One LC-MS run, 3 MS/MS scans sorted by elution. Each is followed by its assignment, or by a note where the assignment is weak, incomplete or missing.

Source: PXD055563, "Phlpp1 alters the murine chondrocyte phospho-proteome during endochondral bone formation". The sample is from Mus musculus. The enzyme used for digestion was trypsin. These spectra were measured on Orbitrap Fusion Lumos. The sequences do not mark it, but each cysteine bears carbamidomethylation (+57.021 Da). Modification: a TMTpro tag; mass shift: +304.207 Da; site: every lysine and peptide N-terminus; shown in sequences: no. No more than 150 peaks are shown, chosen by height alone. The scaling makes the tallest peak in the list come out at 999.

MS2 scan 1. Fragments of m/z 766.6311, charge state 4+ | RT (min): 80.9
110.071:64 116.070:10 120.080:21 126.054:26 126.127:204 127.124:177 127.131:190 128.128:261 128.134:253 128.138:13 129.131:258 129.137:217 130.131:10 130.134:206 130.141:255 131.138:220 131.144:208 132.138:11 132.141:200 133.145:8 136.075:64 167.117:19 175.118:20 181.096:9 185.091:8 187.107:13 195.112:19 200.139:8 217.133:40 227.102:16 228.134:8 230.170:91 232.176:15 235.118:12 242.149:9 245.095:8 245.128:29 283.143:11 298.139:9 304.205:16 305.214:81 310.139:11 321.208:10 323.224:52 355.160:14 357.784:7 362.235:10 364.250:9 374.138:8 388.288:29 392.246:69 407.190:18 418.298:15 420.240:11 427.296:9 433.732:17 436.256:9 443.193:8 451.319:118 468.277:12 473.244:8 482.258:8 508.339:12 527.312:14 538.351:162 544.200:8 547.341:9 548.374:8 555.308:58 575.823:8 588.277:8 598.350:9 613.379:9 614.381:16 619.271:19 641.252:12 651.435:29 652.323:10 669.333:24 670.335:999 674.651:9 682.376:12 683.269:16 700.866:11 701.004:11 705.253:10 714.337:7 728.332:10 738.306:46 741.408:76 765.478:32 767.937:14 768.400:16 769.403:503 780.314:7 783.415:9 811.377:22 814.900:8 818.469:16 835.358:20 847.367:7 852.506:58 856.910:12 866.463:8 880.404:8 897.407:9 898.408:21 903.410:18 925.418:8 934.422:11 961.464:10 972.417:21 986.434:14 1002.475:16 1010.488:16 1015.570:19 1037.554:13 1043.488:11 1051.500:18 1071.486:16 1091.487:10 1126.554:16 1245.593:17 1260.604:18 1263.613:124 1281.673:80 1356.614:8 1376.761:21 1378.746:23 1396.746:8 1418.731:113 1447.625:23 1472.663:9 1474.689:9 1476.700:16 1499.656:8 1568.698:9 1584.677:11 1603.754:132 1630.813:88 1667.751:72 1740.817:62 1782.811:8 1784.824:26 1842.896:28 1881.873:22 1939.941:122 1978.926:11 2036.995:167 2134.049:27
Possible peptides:
#1 SYDVPPPPM[Oxidation]EPDHPFYSNISK with a sodium ion in place of a proton (+21.982 Da); the site is not settled (55%)
#2 SYDVPPPP[Oxidation]MEPDHPFYSNISK with a sodium ion in place of a proton (+21.982 Da); the site is not settled (25%)
#3 something else (20%)
The site of the modification is ambiguous.
Assignments (first sequence): [(110.071, "imm. H"), (120.080, "imm. F"), (126.127, "reporter"), (127.124, "reporter"), (127.131, "reporter"), (128.128, "reporter"), (128.134, "reporter"), (128.138, "reporter"), (129.131, "reporter"), (129.137, "reporter"), (130.131, "reporter"), (130.134, "reporter"), (130.141, "reporter"), (131.138, "reporter"), (131.144, "reporter"), (132.138, "reporter"), (132.141, "reporter"), (133.145, "reporter"), (136.075, "imm. Y"), (167.117, "int PP-CO"), (195.112, "int PP"), (200.139, "int NI-CO"), (217.133, "int PF-CO"), (227.102, "int EP"), (228.134, "int NI"), (235.118, "int HP"), (245.095, "int PM[Oxidation]"), (245.128, "int PF"), (305.214, "cleaved tag"), (364.250, "a1"), (374.138, "int PM[Oxidation]E"), (392.246, "b1"), (451.319, "y1"), (527.312, "a2"), (538.351, "y2"), (555.308, "b2"), (651.435, "y3"), (652.323, "b3-H2O"), (670.335, "b3"), (701.004, "y15³⁺"), (705.253, "int PPM[Oxidation]EPD[Cation:Na]"), (741.408, "a4"), (769.403, "b4"), (852.506, "y5"), (866.463, "b5"), (1002.475, "y14²⁺"), (1015.570, "y6"), (1378.746, "y9-H2O"), (1396.746, "y9"), (1603.754, "b12-CH4SO"), (1630.813, "y11"), (1667.751, "b12"), (1740.817, "b13-CH4SO"), (1842.896, "y13-CH4SO"), (1939.941, "y14-CH4SO"), (2036.995, "y15-CH4SO"), (2134.049, "y16-CH4SO")]

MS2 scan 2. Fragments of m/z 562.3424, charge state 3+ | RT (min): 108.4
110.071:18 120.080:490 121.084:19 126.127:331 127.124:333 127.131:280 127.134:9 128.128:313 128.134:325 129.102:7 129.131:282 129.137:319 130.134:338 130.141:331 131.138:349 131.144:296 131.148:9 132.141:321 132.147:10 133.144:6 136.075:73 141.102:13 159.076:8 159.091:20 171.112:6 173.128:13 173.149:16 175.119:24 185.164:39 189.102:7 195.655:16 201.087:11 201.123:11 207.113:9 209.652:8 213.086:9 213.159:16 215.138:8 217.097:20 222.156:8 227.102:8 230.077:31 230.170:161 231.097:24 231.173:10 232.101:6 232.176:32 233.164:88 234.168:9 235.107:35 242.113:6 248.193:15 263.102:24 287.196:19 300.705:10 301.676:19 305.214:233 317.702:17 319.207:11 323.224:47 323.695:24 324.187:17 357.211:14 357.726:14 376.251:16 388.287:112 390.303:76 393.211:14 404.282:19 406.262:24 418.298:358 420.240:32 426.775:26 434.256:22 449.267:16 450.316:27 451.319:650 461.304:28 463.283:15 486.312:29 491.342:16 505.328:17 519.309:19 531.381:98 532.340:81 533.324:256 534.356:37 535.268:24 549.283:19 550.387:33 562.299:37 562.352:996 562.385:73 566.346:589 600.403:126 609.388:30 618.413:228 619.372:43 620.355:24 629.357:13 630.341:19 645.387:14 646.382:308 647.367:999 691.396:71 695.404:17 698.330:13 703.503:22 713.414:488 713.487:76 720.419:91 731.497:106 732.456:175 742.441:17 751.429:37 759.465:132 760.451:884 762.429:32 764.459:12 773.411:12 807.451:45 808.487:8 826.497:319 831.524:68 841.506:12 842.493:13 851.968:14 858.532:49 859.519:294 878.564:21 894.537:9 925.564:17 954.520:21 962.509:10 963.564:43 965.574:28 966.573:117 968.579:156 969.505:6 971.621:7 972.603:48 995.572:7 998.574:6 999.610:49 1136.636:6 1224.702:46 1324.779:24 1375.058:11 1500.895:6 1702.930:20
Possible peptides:
#1 LN[Deamidated]NLVLFDK (50%)
#2 LNN[Deamidated]LVLFDK (45%)
The site of the modification is ambiguous.
Assignments (first sequence): [(120.080, "imm. F"), (121.084, "imm. F+i"), (126.127, "reporter"), (127.124, "reporter"), (127.131, "reporter"), (127.134, "reporter"), (128.128, "reporter"), (128.134, "reporter"), (129.131, "reporter"), (129.137, "reporter"), (130.134, "reporter"), (130.141, "reporter"), (131.138, "reporter"), (131.144, "reporter"), (131.148, "reporter"), (132.141, "reporter"), (132.147, "reporter"), (133.144, "reporter"), (185.164, "int LV-CO"), (213.159, "int LV"), (230.077, "int N[Deamidated]N"), (235.107, "int FD-CO"), (263.102, "int FD"), (305.214, "cleaved tag"), (357.211, "y3²⁺"), (390.303, "a1"), (418.298, "b1"), (451.319, "y1"), (463.283, "y5²⁺"), (505.328, "a2"), (533.324, "b2"), (566.346, "y2"), (619.372, "a3"), (629.357, "b3-H2O"), (630.341, "b3-NH3"), (647.367, "b3"), (695.404, "y3-H2O"), (713.414, "y3"), (732.456, "a4"), (742.441, "b4-H2O"), (760.451, "b4"), (808.487, "y4-H2O"), (826.497, "y4"), (831.524, "a5"), (841.506, "b5-H2O"), (842.493, "b5-NH3"), (859.519, "b5"), (925.564, "y5"), (972.603, "b6")]

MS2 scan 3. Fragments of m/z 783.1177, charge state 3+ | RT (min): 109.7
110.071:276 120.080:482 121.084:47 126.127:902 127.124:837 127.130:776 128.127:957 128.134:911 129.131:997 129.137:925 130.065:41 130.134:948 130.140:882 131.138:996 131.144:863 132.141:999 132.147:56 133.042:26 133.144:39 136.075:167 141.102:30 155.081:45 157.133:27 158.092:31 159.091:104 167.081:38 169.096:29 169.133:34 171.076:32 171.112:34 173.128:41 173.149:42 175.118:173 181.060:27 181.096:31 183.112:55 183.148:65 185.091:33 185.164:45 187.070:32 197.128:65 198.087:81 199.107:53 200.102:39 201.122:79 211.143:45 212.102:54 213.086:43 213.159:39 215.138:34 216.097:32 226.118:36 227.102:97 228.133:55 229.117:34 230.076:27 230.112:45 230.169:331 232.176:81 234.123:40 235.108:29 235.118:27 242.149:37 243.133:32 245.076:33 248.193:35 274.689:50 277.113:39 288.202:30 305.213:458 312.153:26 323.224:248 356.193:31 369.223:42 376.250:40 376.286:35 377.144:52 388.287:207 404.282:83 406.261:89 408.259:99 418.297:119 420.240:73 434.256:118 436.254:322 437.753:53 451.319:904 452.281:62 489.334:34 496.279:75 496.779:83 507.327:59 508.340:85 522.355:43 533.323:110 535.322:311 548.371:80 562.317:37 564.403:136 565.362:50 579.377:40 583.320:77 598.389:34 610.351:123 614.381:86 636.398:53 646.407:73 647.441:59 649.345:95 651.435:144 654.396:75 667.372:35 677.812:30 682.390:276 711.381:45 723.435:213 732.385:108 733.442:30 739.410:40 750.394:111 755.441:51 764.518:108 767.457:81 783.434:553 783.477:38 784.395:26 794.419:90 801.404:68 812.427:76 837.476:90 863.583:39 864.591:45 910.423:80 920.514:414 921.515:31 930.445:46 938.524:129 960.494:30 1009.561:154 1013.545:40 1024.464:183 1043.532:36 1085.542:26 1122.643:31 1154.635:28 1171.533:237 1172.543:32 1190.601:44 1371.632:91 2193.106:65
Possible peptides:
#1 FTGINTAILVGGMSTQK via the M+1 peak (99%)
Intensity explained: 62% | Residues the ladder does not order: T2-G3, L9-M13, S14-T15
Assignments: [(120.080, "imm. F"), (121.084, "imm. F+i"), (126.127, "reporter"), (127.124, "reporter"), (127.130, "reporter"), (128.127, "reporter"), (128.134, "reporter"), (129.131, "reporter"), (129.137, "reporter"), (130.134, "reporter"), (130.140, "reporter"), (131.138, "reporter"), (131.144, "reporter"), (132.141, "reporter"), (132.147, "reporter"), (133.144, "reporter"), (305.213, "cleaved tag"), (451.319, "y1"), (452.281, "b1"), (535.322, "b2-H2O"), (579.377, "y2"), (610.351, "b3"), (723.435, "b4"), (767.457, "y4"), (837.476, "b5"), (920.514, "b6-H2O"), (921.515, "b6-H2O+i"), (938.524, "b6"), (1009.561, "b7"), (1122.643, "b8")]